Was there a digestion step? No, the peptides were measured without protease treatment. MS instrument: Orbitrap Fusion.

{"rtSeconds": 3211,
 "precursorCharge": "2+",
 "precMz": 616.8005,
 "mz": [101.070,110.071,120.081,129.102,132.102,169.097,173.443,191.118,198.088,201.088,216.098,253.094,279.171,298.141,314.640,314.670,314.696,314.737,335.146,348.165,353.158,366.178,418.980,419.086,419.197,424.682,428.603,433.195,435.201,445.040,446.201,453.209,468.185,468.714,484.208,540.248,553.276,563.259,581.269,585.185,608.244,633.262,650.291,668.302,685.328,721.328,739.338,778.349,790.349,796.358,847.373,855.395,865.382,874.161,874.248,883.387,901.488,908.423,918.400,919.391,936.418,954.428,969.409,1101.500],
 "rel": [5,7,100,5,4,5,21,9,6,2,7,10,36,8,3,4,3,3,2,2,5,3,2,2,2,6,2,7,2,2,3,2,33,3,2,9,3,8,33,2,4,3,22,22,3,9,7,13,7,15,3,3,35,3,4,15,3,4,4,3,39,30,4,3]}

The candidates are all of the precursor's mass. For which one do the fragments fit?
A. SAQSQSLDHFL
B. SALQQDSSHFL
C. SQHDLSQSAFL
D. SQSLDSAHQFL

C = SQHDLSQSAFL. Matched b and y ions per candidate: 4 for A, 5 for B, 11 for C and 5 for D.

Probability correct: 99%
Annotation:
  101.070 imm. Q
  110.071 imm. H
  120.081 imm. F
  132.102 y1
  198.088 b2-H2O
  216.098 b2
  253.094 int HD
  279.171 y2
  335.146 b3-H2O
  353.158 b3
  366.178 int HDL
  433.195 b8-H2O^2
  453.209 int HDLS
  468.185 b4
  468.714 b9-H2O^2
  553.276 a5
  563.259 b5-H2O
  581.269 b5
  650.291 b6-H2O
  668.302 b6
  778.349 b7-H2O
  796.358 b7
  855.395 a8
  865.382 b8-H2O
  883.387 b8
  936.418 b9-H2O
  954.428 b9
  1101.500 b10